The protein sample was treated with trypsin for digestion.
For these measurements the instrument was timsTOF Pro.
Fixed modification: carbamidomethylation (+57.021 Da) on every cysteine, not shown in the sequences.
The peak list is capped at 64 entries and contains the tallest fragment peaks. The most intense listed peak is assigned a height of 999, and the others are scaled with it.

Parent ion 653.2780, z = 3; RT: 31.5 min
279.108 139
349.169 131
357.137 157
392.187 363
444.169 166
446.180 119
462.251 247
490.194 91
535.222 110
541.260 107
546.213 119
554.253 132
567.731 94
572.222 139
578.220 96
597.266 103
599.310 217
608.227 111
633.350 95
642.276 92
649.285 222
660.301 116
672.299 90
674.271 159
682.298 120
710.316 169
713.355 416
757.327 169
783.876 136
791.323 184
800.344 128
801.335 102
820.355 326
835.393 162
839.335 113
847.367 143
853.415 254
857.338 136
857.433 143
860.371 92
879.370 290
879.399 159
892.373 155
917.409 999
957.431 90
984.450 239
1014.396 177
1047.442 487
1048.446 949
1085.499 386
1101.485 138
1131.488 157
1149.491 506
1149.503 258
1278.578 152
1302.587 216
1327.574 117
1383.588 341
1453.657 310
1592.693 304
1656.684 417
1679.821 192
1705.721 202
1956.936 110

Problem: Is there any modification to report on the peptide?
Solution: Yes. Modification(s): oxidation on M12.

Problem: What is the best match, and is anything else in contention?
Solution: AETGSESFTMGM[Oxidation]NHLSDK (prob. 99%)

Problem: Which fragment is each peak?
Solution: y3 (349.17); b5 (446.18); y4 (462.25); y5 (599.31); y6 (713.36); b8-H2O (791.32); y14++ (800.34); y16-CH4SO++ (847.37); y8-CH4SO (853.42); y16++ (879.37); b9-H2O (892.37); y8 (917.41); y9-CH4SO (984.45); y9 (1048.45); y10-CH4SO (1085.50); y10-H2O (1131.49); y10 (1149.50); y12 (1383.59); y15-CH4SO (1592.69); y15 (1656.68)

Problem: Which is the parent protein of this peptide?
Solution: Cystein proteinase inhibitor protein salarin (salarin, Q70SU8, Salmo salar), residues 235 to 252.

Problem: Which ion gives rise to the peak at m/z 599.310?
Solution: m/z 599.310 = y5; the last 5 residues (HLSDK), charge 1+.

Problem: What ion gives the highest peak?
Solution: The peak at m/z 917.409 belongs to y8, i.e. the last 8 residues (GMNHLSDK), charge 1+.